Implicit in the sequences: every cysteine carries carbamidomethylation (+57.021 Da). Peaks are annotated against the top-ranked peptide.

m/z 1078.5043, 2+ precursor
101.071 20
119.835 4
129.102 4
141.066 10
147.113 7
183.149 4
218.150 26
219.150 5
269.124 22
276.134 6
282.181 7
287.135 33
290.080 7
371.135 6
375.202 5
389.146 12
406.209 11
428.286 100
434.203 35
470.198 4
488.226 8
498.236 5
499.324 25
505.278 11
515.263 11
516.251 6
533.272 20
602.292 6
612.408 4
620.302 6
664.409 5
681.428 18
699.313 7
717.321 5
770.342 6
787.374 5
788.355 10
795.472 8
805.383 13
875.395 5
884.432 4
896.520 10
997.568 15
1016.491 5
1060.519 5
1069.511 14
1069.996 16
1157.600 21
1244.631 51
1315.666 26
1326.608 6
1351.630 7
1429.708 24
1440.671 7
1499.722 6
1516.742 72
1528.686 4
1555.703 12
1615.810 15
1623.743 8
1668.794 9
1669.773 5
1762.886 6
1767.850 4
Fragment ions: 147.113 is y_1 +K, 1440.671 is y_12, 1555.703 is y_13 +D, 1668.794 is y_14 +I, 1767.850 is y_15 +V, 884.432 is y_15++, 290.080 is b_2 +EC, 389.146 is b_3 +V, 488.226 is b_4 +V, 129.102 is y_1-H2O, 371.135 is b_3-H2O, 470.198 is b_4-H2O, 1069.511 is p-H2O++, 1069.996 is p-NH3++
Matches:
- ECVVIDTDDYNMTRPVTK: 90%
Mods: only the fixed ones
Chemical formula: C90H146N24O33S2
Theoretical neutral mass: 2154.9926 Da
Backbone bonds with an ion: 6 of 17
Precursor neutral mass: 2154.994 Da

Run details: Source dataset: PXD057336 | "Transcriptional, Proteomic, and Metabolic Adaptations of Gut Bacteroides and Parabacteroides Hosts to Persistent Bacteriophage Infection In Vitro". Digestion of the proteins employed trypsin. Run on Orbitrap Exploris 480, fragmented with HCD.